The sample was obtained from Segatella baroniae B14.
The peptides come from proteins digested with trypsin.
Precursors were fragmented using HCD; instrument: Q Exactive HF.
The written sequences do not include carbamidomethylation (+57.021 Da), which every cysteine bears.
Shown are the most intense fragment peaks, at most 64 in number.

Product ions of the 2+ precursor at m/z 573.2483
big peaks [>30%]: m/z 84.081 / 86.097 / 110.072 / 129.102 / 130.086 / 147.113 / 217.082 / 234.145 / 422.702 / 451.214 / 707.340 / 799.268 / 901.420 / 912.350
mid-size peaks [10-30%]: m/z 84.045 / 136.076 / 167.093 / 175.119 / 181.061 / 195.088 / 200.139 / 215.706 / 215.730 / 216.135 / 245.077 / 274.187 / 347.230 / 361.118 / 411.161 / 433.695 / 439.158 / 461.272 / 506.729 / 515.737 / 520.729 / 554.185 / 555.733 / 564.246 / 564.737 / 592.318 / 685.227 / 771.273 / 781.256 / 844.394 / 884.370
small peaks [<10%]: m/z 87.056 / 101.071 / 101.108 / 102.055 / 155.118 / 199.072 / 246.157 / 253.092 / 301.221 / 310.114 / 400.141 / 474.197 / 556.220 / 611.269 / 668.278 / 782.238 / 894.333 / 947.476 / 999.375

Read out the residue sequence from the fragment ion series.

The precursor ion at m/z 573.2483 carries charge 2+, so its neutral mass is 1144.482 Da.

y-ion series, C-terminus onward, starting at 19.018 (water plus a proton):
y1 147.113: +128.095 = K
y2 234.145: +87.032 = S
y3 347.230: +113.085 = L/I
y4 461.272: +114.042 = N
y5 592.318: +131.046 = M
y6 707.340: +115.022 = D
y7 844.394: +137.054 = H
y8 901.420: +57.026 = G
How far from the last y ion to MH+? 244.07 = possibly D + E, or M(+15.99) + P

The b-ion series, read from the N-terminus, with a start of 1.007 (one proton):
b2 245.077: +244.070 = possibly D + E, or M(+15.99) + P
b4 439.158: +194.081 = possibly G + H
b5 554.185: +115.027 = D
b6 685.227: +131.042 = M
b7 799.268: +114.041 = N
b8 912.350: +113.082 = L/I
b9 999.375: +87.025 = S
Whole peptide (MH+, less water) minus the last b ion: 128.10 = K

From these steps alone: {244.070}GHDMNLSK. L is written for L/I.

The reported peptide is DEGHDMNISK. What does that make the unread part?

244.070 = DE (calculated 244.070)
Calculated mass 1144.482 Da; observed 1144.482 Da.

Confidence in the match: near certain, 99%
Assignments: 234.15 [y2], 799.27 [b7], 129.10 [y1-H2O], 147.11 [y1], 451.21 [y8^2], 86.10 [Imm-L/I], 84.08 [Imm-K-NH3], 707.34 [y6], 422.70 [y7^2], 130.09 [y1-NH3], 110.07 [Imm-H], 217.08 [a2], 912.35 [b8], 901.42 [y8], 515.74 [y9^2], 554.19 [b5], 216.14 [y2-H2O], 245.08 [b2], 411.16 [a4], 506.73 [y9-H2O^2], 592.32 [y5], 439.16 [b4], 564.74 [parent-NH3^2], 844.39 [y7], 195.09 [internal GH], 685.23 [b6], 461.27 [y4], 564.25 [parent-H2O^2], 347.23 [y3], 167.09 [internal GH-CO], 361.12 [internal DMN], 84.05 [Imm-E-H2O], 771.27 [a7], 781.26 [b7-H2O], 253.09 [internal HD], 87.06 [Imm-N], 102.06 [Imm-E], 894.33 [b8-H2O], 400.14 [b7^2], 782.24 [b7-NH3], 310.11 [internal GHD], 101.11 [Imm-K], 999.38 [b9]